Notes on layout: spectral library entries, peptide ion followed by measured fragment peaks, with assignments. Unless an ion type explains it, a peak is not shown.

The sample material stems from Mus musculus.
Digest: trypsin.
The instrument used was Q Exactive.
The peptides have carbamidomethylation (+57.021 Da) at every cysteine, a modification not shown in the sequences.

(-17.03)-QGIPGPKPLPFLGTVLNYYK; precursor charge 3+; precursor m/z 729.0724
254.149 7 a3
310.175 15 y2
314.206 27 int. TVL
380.228 18 int. PGPK
391.197 6 int. LNY
470.253 5 y8-H2O 2+
473.238 14 y3
484.780 6 b10 2+
587.282 17 y4
590.364 100 int. PGPKPL
661.363 5 b7
680.411 5 int. PKPLPF
700.364 31 y5
799.437 9 y6
871.499 22 b9
939.488 13 y8-H2O
957.499 36 y8
1052.583 6 y9-H2O
1070.583 12 y9
1115.624 11 b11
Match probability: 0.99

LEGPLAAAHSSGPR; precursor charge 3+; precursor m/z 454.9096
102.055 31 immonium E
110.071 61 immonium H
112.087 25 immonium R-NH3
175.119 58 y1
215.139 100 a2
243.133 34 b2
320.661 16 y6 2+
427.219 26 y9 2+
503.258 35 y5
640.315 39 y6
711.352 43 y7
782.390 51 y8
853.427 48 y9
966.510 17 y10
Match probability: 0.99

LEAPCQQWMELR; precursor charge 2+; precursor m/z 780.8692
133.043 7 immonium C(cam)
141.102 10 int. AP-CO
158.092 4 y1-NH3
159.091 10 immonium W
169.097 5 int. AP
175.119 34 y1
215.139 55 a2
230.096 20 int. PC-CO
243.134 100 b2
258.091 41 int. PC
288.203 48 y2
289.096 10 int. CQ
314.172 11 b3
329.128 7 int. APC
386.149 21 int. PCQ
417.158 5 int. CQQ
417.245 23 y3
514.205 15 int. PCQQ
548.286 32 y4
567.247 7 y8-NH3 2+
575.759 10 y8 2+
615.774 16 y9-NH3 2+
624.287 85 y9 2+
659.805 16 y10 2+
700.290 7 int. PCQQW
734.366 50 y5
844.415 4 y6-H2O
845.404 9 y6-NH3
862.424 41 y6
973.458 14 y7-NH3
990.483 52 y7
1133.478 5 y8-NH3
1150.510 46 y8
1247.567 79 y9
1318.603 23 y10
Match probability: 0.99

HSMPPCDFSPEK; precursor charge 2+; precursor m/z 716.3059
110.071 100 immonium H
129.102 70 y1-H2O
130.086 14 y1-NH3
133.043 10 immonium C(cam)
147.112 17 y1
197.103 9 a2
207.087 9 b2-H2O
225.098 54 b2
338.127 9 b3-H2O
356.143 37 b3
373.208 18 y3
460.237 7 y4
470.168 13 int. PPCD
538.738 7 y9 2+
607.310 9 y5
704.269 13 int. PPCDFS
707.797 7 p-NH3 2+
979.429 12 y8
1076.468 42 y9
1207.501 12 y10
Match probability: 0.99